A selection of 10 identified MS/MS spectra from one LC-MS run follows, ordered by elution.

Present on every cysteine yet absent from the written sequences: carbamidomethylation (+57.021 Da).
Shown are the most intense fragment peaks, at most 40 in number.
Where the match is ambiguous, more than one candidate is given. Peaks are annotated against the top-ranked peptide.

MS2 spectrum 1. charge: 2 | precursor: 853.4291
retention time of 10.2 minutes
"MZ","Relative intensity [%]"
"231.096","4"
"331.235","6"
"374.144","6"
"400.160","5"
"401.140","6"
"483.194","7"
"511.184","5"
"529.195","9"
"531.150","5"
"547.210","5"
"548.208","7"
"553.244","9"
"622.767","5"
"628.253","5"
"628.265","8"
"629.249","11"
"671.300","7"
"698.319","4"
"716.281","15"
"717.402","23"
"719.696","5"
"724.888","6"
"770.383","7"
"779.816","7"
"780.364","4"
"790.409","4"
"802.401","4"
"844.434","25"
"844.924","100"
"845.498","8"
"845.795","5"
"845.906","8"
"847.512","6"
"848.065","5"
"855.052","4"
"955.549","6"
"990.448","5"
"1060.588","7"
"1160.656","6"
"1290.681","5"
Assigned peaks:
844.924: prec-NH3^2
844.434: prec-H2O^2
717.402: y7
716.281: b7-NH3
629.249: b6-NH3
529.195: b5-H2O
628.265: b6-H2O
845.498: y8
1060.588: y10
331.235: y3
955.549: y9-H2O
401.140: b4-NH3
400.160: b4-H2O
547.210: b5
231.096: int(TE)
Suggested sequence: QMGTEVSQKPTTSALK (high, 90%)
Modifications: none

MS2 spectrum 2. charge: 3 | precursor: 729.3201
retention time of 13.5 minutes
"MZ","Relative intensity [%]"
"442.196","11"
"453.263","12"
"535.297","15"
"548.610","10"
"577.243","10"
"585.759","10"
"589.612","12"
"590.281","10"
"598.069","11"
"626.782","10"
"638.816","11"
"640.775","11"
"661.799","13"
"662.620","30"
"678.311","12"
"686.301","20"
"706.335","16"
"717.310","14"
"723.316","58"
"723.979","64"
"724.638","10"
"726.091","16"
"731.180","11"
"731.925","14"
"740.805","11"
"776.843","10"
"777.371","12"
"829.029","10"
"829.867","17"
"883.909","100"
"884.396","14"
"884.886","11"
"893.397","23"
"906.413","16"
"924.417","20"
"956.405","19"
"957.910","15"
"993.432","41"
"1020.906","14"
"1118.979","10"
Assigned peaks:
723.316: prec-H2O^3
993.432: y17^2
662.620: y17^3
893.397: y15^2
686.301: y18^3
906.413: y8
706.335: y6
957.910: y16^2
884.396: y15-H2O^2
777.371: y7
740.805: b13^2
640.775: b11^2
884.886: y15-NH3^2
Suggested sequence: EAAEEAEREHQEAVEMAEK (high, 90%)
Modifications: none

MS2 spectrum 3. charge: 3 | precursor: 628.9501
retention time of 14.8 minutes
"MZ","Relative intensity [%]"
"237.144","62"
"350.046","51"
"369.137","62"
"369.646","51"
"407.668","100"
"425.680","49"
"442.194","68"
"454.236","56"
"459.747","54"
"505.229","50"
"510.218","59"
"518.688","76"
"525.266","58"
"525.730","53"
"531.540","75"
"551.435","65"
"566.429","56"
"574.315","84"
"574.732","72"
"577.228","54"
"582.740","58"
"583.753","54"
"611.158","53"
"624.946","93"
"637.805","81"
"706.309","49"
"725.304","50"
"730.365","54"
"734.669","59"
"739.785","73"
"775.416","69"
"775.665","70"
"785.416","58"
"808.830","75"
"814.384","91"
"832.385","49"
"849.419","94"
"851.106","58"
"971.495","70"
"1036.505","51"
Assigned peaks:
849.419: y7
237.144: y4^2
369.137: b6^2
510.218: b8-NH3^2
425.680: b7^2
832.385: y7-NH3
Suggested sequence: NSHTHCLWQM(ox)TLGQR (high, 90%)
Modifications: oxidation on M10

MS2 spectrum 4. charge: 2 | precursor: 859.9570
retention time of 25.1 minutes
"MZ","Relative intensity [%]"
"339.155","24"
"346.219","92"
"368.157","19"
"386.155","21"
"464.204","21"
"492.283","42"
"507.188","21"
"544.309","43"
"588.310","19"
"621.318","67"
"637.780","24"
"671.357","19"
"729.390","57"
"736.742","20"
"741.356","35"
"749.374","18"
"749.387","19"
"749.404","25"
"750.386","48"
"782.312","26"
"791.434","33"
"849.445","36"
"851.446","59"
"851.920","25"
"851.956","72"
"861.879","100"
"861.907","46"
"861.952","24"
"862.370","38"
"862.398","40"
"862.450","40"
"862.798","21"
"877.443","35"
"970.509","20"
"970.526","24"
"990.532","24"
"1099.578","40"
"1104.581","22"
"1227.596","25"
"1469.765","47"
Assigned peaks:
346.219: b3-H2O
621.318: b5
851.446: prec-NH3^2
729.390: y6
544.309: y4
492.283: b4
849.445: a7
877.443: b7
791.434: y13^2
990.532: b8
970.526: y8
1104.581: b9
588.310: b10^2
749.387: b6
Suggested sequence: HLLQEQQLNALQQR (very high, 99%)
Modifications: none

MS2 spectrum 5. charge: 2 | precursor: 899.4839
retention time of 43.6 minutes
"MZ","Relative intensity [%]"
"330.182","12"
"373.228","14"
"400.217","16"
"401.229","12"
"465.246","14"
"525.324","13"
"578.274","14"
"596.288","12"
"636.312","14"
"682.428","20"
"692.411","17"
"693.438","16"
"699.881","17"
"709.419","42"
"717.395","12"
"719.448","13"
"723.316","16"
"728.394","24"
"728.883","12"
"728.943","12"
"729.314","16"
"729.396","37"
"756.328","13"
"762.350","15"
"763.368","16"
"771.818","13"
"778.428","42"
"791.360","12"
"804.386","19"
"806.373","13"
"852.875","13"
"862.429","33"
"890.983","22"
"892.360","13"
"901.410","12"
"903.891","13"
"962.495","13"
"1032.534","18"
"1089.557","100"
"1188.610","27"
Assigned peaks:
1089.557: y11
709.419: b8
862.429: y8
1188.610: y12
728.394: y15^2
890.983: prec-NH3^2
1032.534: y10
699.881: y14^2
763.368: y7
400.217: b5
Suggested sequence: TAAVGPLVGAVVQGTNSTR (high, 90%)
Modifications: none

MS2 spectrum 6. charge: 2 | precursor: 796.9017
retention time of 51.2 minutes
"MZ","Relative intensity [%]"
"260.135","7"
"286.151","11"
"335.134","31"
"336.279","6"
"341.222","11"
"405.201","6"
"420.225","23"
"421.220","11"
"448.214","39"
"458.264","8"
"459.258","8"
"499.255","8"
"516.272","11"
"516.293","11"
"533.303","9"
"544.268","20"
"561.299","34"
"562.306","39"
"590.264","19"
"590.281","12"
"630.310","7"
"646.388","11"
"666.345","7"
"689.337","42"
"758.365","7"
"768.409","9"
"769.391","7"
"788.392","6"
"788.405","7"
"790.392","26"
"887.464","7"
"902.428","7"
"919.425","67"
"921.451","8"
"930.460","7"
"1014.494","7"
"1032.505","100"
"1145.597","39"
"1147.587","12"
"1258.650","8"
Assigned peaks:
1032.505: y9
919.425: y8
689.337: y6
448.214: b4
1145.597: y10
561.299: b5
335.134: b3
790.392: y7
420.225: a4
544.268: b5-NH3
590.281: y5
533.303: a5
768.409: y13^2
788.405: prec-NH3^2
887.464: b8-NH3
1014.494: y9-H2O
405.201: y3
Suggested sequence: GYNLILETVNAEEK (very high, 99%)
Modifications: none

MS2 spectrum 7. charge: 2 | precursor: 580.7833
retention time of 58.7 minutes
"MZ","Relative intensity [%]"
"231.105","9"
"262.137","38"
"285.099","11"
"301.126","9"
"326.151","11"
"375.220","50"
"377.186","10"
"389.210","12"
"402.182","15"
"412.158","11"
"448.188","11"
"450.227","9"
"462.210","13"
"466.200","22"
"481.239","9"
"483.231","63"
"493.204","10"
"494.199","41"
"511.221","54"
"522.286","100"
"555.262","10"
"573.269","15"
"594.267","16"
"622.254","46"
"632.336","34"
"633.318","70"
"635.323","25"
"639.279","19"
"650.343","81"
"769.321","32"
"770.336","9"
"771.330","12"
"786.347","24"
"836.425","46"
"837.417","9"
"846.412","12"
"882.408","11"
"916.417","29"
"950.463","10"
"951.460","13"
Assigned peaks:
522.286: y4
650.343: y5
633.318: y5-NH3
483.231: a4
511.221: b4
375.220: y3
622.254: b5-NH3
836.425: y6
494.199: b4-NH3
262.137: y2
632.336: y5-H2O
769.321: b6-NH3
786.347: b6
639.279: b5
462.210: int(WQF)
882.408: b7-NH3
950.463: y7
301.126: int(NW)
Suggested sequence: (pyro)-QVNWQFIDK (very high, 99%)
Modifications: cyclisation to pyroglutamate on the N-terminus

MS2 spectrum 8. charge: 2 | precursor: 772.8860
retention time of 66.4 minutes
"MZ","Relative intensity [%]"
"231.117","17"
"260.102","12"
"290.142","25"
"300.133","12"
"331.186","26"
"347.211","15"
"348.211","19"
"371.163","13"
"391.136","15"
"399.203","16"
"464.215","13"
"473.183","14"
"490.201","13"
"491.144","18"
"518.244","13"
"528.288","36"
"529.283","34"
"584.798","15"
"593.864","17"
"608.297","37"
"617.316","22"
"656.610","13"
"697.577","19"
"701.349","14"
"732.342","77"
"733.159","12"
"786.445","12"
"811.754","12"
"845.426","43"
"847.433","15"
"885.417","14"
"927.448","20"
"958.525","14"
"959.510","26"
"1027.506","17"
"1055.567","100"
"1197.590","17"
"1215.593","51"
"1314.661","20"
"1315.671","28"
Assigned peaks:
1055.567: y9
732.342: y6
1215.593: y10
845.426: y7
608.297: y10^2
528.288: y9^2
1315.671: y11 M+1
290.142: y2
617.316: y5
1314.661: y11
231.117: b2
1197.590: y10-H2O
1027.506: b9
958.525: y8
518.244: y4
260.102: int(VC)
Suggested sequence: MVVCPLIDVIDDR (very high, 99%)
Modifications: only the fixed ones

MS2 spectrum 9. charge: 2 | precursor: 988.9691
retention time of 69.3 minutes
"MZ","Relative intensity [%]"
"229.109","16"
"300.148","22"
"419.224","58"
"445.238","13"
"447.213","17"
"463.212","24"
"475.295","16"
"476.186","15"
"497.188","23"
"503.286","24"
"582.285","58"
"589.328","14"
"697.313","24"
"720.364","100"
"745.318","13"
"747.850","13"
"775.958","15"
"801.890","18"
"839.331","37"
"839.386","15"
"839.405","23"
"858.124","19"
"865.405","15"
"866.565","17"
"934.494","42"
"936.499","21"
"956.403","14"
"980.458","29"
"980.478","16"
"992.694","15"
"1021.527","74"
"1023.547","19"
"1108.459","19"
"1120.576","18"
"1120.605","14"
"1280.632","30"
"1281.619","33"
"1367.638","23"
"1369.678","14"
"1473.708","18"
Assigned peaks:
720.364: y6
1021.527: y9
419.224: a4
934.494: y8
839.331: b7-H2O
1280.632: y11
980.458: prec-NH3^2
697.313: b6
839.405: y14^2
1367.638: y12
300.148: b3
447.213: b4
956.403: b8
1120.605: y10
589.328: y5
Suggested sequence: LDAFYSCVSTLMSNQLK (high, 90%)
Modifications: only the fixed ones

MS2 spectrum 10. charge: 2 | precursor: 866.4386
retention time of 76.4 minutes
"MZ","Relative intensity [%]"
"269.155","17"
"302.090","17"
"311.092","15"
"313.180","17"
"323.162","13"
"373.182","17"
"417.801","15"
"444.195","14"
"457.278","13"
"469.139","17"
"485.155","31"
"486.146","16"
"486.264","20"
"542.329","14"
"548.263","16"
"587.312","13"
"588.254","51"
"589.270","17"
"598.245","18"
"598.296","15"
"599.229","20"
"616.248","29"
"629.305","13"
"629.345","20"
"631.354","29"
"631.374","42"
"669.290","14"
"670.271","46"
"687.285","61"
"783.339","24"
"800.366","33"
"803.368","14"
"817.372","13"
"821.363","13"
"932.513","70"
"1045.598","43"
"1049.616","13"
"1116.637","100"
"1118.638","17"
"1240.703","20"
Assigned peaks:
1116.637: y11
932.513: y9
687.285: b7
588.254: a6
670.271: b7-NH3
1045.598: y10
631.374: y6
800.366: b8
485.155: b5-H2O
616.248: b6
783.339: b8-NH3
599.229: b6-NH3
598.245: b6-H2O
302.090: b3
486.146: b5-NH3
542.329: y5-H2O
669.290: b7-H2O
Suggested sequence: GDESNIAIGMIAALTQK (high, 90%)
Modifications: none

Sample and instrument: Recorded for this sample: organism: Macaca fascicularis; material: sperm. Protease used: trypsin. Recorded on timsTOF Pro.